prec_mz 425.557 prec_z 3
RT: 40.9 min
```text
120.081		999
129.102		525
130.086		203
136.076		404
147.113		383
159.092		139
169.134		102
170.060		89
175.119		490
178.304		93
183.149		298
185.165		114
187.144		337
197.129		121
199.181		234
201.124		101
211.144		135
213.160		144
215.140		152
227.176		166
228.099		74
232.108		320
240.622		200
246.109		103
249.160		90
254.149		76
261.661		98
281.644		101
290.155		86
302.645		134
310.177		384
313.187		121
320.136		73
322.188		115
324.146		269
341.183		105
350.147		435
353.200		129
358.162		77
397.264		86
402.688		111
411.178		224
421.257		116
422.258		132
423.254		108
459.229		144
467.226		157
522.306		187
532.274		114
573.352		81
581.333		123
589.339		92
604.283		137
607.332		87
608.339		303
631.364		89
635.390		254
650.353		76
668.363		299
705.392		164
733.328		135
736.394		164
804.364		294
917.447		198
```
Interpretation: WHSPVSGTIYK
Assignment confidence: 99%
Runners-up: none
Modifications: none
Calculated monoisotopic mass: 1273.6455 Da
Cleavages seen: 6 of 10
Observed mass: 1273.649 Da
Order not shown by the fragments: W1-H2, P4-V5, G7-I9
Assignments: y1-H2O+ = 129.10; imm. Y = 136.08; y2+ = 310.18; y1+ = 147.11; y6+ = 668.36; b2+ = 324.15; b3+ = 411.18; y1-NH3+ = 130.09; imm. W = 159.09; y5+ = 581.33; int. PVSG = 341.18; int. SGT = 246.11; y6-H2O+ = 650.35; int. SGT-H2O = 228.10

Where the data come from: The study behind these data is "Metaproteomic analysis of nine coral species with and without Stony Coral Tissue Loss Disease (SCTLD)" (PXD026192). Conditions of this sample: organism: Pseudodiploria strigosa; material: coral nubbin (tissue with skeleton). The sample was digested using trypsin. Measured on Orbitrap Fusion Lumos.